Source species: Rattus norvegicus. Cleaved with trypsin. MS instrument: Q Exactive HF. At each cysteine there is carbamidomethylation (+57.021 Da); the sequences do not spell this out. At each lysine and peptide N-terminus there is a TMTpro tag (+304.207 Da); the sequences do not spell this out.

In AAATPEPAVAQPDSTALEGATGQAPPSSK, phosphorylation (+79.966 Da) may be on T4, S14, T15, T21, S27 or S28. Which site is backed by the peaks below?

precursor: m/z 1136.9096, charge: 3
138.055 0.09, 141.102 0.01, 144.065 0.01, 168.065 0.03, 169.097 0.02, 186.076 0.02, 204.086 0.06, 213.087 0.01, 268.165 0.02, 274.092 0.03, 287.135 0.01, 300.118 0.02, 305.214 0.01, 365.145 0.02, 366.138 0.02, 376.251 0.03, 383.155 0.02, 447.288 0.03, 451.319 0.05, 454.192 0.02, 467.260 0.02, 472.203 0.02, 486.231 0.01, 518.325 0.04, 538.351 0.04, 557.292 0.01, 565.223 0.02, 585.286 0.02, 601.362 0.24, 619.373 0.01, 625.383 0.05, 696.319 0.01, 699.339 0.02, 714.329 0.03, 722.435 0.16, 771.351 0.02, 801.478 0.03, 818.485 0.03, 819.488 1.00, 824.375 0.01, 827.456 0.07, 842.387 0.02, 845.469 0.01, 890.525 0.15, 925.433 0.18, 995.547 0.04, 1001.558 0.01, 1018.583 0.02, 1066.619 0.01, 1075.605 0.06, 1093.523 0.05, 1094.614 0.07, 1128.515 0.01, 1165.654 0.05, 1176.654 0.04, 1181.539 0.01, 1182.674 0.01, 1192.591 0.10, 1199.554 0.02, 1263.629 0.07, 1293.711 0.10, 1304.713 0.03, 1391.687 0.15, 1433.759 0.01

Agreement with b6 at 925.433, b9 at 1192.591 and b11 at 1391.687 is found for T4 but not for S14. The signal assigned to b6 at 925.433, b9 at 1192.591 and b11 at 1391.687 is compatible with T4 and not with T15. A fit to b6 at 925.433, b9 at 1192.591 and b11 at 1391.687 is obtained with T4 and not with T21. AAAT[Phospho]PEPAVAQPDSTALEGATGQAPPSSK, with T4 as the site.

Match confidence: high
Annotation: 141.102 is internal PA-CO, 169.097 is internal PA, 213.087 is internal PD, 268.165 is internal PAV, 287.135 is internal TGQ, 300.118 is internal PDS, 305.214 is cleaved tag, 376.251 is b1, 447.288 is b2, 451.319 is y1, 467.260 is internal PAVAQ, 472.203 is internal PDSTA, 518.325 is b3, 538.351 is y2, 585.286 is internal PDSTAL, 601.362 is b4-H3PO4, 625.383 is y3, 699.339 is b4, 722.435 is y4, 801.478 is y5-H2O, 819.488 is y5, 827.456 is b6-H3PO4, 890.525 is y6, 925.433 is b6, 995.547 is b8-H3PO4, 1001.558 is y7-NH3, 1018.583 is y7, 1075.605 is y8, 1093.523 is b8, 1094.614 is b9-H3PO4, 1165.654 is b10-H3PO4, 1176.654 is y9, 1192.591 is b9, 1263.629 is b10, 1293.711 is b11-H3PO4, 1304.713 is y11, 1391.687 is b11, 1433.759 is y12